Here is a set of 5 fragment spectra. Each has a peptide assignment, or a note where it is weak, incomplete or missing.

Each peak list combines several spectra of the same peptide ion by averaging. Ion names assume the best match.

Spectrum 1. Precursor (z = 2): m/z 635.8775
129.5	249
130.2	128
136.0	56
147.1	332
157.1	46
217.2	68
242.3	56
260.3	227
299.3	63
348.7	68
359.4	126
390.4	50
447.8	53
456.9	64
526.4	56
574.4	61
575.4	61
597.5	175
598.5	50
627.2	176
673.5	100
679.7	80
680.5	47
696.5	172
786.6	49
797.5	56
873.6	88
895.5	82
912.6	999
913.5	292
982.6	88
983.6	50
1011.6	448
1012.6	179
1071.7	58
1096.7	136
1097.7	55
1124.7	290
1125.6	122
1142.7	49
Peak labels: [(147.1, "y1 +K"), (260.3, "y2 +L"), (359.4, "y3 +V"), (526.4, "b4"), (597.5, "b5 +A"), (299.3, "b5^2+"), (696.5, "b6 +V"), (797.5, "b7 +T"), (912.6, "b8 +D"), (456.9, "b8^2+"), (1011.6, "b9 +V"), (1124.7, "b10 +L"), (130.2, "y1-17"), (242.3, "y2-18"), (895.5, "b8-17"), (1096.7, "y10-18 or a10"), (627.2, "prec-18^2+"), (598.5, "b5 M+1"), (913.5, "b8 M+1"), (1012.6, "b9 M+1"), (1125.6, "b10 M+1")]
Shortlist: {"RQQLAVTDVLK": "almost certain"}
Modified residues: none

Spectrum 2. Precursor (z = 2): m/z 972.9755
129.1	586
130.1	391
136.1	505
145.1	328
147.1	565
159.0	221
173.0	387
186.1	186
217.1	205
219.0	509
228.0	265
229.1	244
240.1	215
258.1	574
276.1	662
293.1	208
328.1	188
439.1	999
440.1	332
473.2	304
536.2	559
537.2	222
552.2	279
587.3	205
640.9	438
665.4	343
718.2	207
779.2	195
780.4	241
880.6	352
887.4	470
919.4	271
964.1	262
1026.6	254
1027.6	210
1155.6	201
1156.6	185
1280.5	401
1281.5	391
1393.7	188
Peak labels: [(147.1, "y1 +K"), (276.1, "y2 +E"), (439.1, "y3 +Y"), (552.2, "y4 +I"), (665.4, "y5 +I"), (780.4, "y6 +D"), (1026.6, "y8 +FV"), (1155.6, "y9 +E"), (779.2, "y13^2+"), (887.4, "y15^2+ +TD"), (173.0, "b2 +TA"), (919.4, "b9"), (1280.5, "b12 +FVD"), (640.9, "b12^2+"), (1393.7, "b13 +I"), (129.1, "y1-18"), (258.1, "y2-18"), (587.3, "b6-18"), (145.1, "a2"), (964.1, "prec-18^2+"), (136.1, "imm(Y)"), (440.1, "y3 M+1"), (1027.6, "y8 M+1"), (1156.6, "y9 M+1"), (1281.5, "b12 M+1")]
Shortlist: {"TATDESGKEFVDIIYEK": "almost certain"}
Modified residues: none

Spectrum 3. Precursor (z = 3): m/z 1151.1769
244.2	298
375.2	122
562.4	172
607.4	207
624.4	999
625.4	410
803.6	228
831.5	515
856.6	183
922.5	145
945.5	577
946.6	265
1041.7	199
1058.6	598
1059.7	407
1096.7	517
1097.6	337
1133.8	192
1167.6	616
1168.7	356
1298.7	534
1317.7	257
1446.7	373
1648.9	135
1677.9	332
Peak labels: [(624.4, "y5"), (1096.7, "y9"), (1167.6, "y10 +A"), (1298.7, "y11 +M"), (831.5, "b7"), (945.5, "b8 +N"), (1058.6, "b9 +I"), (1317.7, "b12 +GSD"), (1446.7, "b13 +E"), (244.2, "y2-17"), (1041.7, "b9-17"), (803.6, "a7"), (1648.9, "a15"), (607.4, "a5 or y5-17"), (625.4, "y5 M+1"), (946.6, "b8 M+1"), (1059.7, "b9 M+1"), (1097.6, "y9 M+1"), (1168.7, "y10 M+1")]
Shortlist: {"SDFREPVNIGSDEMVSM(ox)NEMAEMVLSFENK": "about even", "SDFREPVNIGSDEM(ox)VSMNEMAEMVLSFENK": "less likely"}
The site of the modification is ambiguous.

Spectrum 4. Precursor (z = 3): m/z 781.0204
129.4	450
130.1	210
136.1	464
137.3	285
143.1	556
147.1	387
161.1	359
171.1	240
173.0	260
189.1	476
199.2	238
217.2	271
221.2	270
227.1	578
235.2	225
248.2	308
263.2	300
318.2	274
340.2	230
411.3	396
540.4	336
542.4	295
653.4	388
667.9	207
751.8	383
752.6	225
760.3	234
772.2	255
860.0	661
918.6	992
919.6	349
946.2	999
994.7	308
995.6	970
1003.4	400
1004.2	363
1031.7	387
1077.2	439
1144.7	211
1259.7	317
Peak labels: [(147.1, "y1 +K"), (248.2, "y2 +T"), (411.3, "y3 +Y"), (540.4, "y4 +E"), (653.4, "y5 +L"), (918.6, "y7 +HQ"), (1031.7, "y8 +I"), (1144.7, "y9 +L"), (1259.7, "y10 +D"), (751.8, "y12^2+ +NE"), (860.0, "y14^2+ +SE"), (946.2, "y16^2+ +GD"), (1003.4, "y17^2+ +D"), (1077.2, "y18^2+ +F"), (189.1, "b2 +ST"), (130.1, "y1-17"), (171.1, "b2-18"), (318.2, "b3-18"), (161.1, "a2"), (772.2, "b14-18^2+ or b14-17^2+"), (136.1, "imm(Y)"), (919.6, "y7 M+1")]
Shortlist: {"STFDGDSENEDLIHQLEYTK": "almost certain"}
Modified residues: none

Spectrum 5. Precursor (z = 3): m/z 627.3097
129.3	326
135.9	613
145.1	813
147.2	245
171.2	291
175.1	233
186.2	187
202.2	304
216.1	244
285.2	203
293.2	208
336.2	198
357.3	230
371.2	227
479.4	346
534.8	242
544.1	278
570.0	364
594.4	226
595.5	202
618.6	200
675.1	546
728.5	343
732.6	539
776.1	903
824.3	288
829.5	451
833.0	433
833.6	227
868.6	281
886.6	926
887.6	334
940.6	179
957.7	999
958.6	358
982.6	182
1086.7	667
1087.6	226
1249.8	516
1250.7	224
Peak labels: [(147.2, "y1 +K"), (357.3, "y3 +PL"), (728.5, "y6 +SQR"), (829.5, "y7 +T"), (886.6, "y8 +G"), (957.7, "y9 +A"), (479.4, "y9^2+"), (1086.7, "y10 +E"), (544.1, "y10^2+"), (1249.8, "y11 +Y"), (675.1, "y12^2+ +V"), (732.6, "y13^2+ +D"), (776.1, "y14^2+ +S"), (833.0, "y15^2+ +N"), (868.6, "y16^2+ +A"), (145.1, "b2 +SG"), (216.1, "b3 +A"), (940.6, "y9-17"), (887.6, "y8 M+1"), (958.6, "y9 M+1"), (1087.6, "y10 M+1"), (1250.7, "y11 M+1")]
Shortlist: {"SGANSDVYEAGTSQRPLK": "almost certain"}
Modified residues: none

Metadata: Organism: Zea mays. Peptide fragmentation: HCD. Expect fragment mass errors of up to 0.5 m/z.